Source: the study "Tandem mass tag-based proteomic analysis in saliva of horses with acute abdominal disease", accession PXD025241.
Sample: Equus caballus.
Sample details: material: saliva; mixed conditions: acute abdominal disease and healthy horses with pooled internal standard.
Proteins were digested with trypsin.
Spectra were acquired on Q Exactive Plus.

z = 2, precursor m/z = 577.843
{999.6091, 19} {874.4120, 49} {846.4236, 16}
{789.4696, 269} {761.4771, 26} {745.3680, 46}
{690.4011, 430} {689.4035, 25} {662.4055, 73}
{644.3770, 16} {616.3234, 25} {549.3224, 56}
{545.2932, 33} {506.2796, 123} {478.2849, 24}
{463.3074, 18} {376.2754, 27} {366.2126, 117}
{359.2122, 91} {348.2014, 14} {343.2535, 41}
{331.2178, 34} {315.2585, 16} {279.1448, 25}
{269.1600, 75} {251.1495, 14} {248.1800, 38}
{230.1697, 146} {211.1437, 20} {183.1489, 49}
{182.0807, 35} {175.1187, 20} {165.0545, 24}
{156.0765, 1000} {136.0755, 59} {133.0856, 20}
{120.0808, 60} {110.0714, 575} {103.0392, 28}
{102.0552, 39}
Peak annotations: {"156.0765": "y1", "269.1600": "y2", "366.2126": "y3", "359.2122": "b1", "506.2796": "b2", "690.4011": "b4", "789.4696": "b5", "999.6091": "b7", "251.1495": "y2-H2O", "348.2014": "y3-H2O", "331.2178": "a1", "478.2849": "a2", "549.3224": "a3", "662.4055": "a4", "761.4771": "a5", "183.1489": "internal-PL-CO", "211.1437": "internal-PL", "102.0552": "immonium E", "110.0714": "immonium H", "120.0808": "immonium F", "230.1697": "tag ion"}
Possible sequences:
1. [TMT6plex]-EFAIVPLH, probability 99%
Mods: a TMT 6/10/11-plex tag on the N-terminus
Calculated mass: 1153.6698 Da
Share of listed intensity explained: 85%
Bond coverage: 6 of 7
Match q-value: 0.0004
Source protein: Deoxyribonuclease-1 (DNASE1, Q4AEE3)
Location: 149-156
Neutral mass: 1153.671 Da